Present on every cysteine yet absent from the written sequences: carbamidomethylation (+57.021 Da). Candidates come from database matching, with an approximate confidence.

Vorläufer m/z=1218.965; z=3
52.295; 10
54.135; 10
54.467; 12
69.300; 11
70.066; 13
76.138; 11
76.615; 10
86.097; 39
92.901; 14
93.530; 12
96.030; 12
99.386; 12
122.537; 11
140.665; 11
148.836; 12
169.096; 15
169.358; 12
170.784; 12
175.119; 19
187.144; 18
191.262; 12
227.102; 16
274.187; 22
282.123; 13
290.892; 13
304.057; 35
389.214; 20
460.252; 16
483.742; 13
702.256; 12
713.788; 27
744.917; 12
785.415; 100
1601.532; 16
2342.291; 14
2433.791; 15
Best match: TISNSMLMAGVNSLASLSPALSNPEASLLPDLADVR (low, 60%)
Neutral mass: 3653.873 Da
Matched peaks: 785.415 is y7; 86.097 is L/I immonium; 274.187 is y2; 389.214 is y3; 175.119 is y1; 187.144 is a2; 460.252 is y4; 70.066 is P immonium

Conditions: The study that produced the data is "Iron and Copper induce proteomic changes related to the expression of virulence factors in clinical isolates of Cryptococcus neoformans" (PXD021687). The sample was sourced from Cryptococcus neoformans VNI. The sample: strain: clinical isolate 2807 (VNI); material: cytoplasmic protein extract of yeast cells; medium: minimal medium. The proteins underwent trypsin digestion. Tandem mass spectra were obtained on Q Exactive HF.